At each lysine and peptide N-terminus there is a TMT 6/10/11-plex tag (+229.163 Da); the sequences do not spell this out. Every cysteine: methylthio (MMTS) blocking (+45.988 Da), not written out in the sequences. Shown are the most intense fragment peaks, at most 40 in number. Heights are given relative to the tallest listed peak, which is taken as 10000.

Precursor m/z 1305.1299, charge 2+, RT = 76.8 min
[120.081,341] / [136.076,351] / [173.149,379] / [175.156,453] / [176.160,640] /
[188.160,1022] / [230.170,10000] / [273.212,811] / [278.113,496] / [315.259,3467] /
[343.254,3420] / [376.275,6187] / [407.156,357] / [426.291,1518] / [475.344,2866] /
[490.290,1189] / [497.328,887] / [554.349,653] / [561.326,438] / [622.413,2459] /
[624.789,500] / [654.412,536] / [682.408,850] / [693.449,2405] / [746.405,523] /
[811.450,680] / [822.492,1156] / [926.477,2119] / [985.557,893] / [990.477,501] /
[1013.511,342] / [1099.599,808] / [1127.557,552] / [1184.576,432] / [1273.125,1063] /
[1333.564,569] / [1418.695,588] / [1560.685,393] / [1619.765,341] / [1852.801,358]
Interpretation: LM[Oxidation]AGQEDSNGCINYEAFVK
Estimated probability: 99%
Theoretical neutral mass: 2608.2377 Da
Cleavages seen: 13 of 18
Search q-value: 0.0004
Neutral mass: 2608.245 Da
Explained peaks:
- intact tag, 230.170
- y1, 376.275
- a1, 315.259
- b1, 343.254
- y2, 475.344
- y3, 622.413
- y4, 693.449
- b7-CH4SO, 926.477
- b2-CH4SO, 426.291
- b2, 490.290
- y5, 822.492
- p-CH4SO++, 1273.125
- y6, 985.557
- b3-CH4SO, 497.328
- b5-CH4SO, 682.408
- y7, 1099.599
- b6-CH4SO, 811.450
- b4-CH4SO, 554.349
- y10, 1418.695
- b11-CH4SO, 1333.564
- b9-CH4SO, 1127.557
- b5, 746.405
- b7, 990.477
- internal-NY, 278.113
- b3, 561.326
- b10-CH4SO, 1184.576
- b15-CH4SO, 1852.801
- internal-NYE, 407.156
- imm. Y, 136.076
- b8-CH4SO, 1013.511
- y12, 1619.765
- imm. F, 120.081

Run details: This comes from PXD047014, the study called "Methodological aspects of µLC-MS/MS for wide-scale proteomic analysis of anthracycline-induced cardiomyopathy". The sample is from Oryctolagus cuniculus. Sample conditions: strain: New Zealand White; material: left ventricular myocardium; tmt channels: daunorubicin-treated and saline control, 3 animals each. Proteolysis: trypsin. MS2 spectra: HCD, acquired on Q Exactive.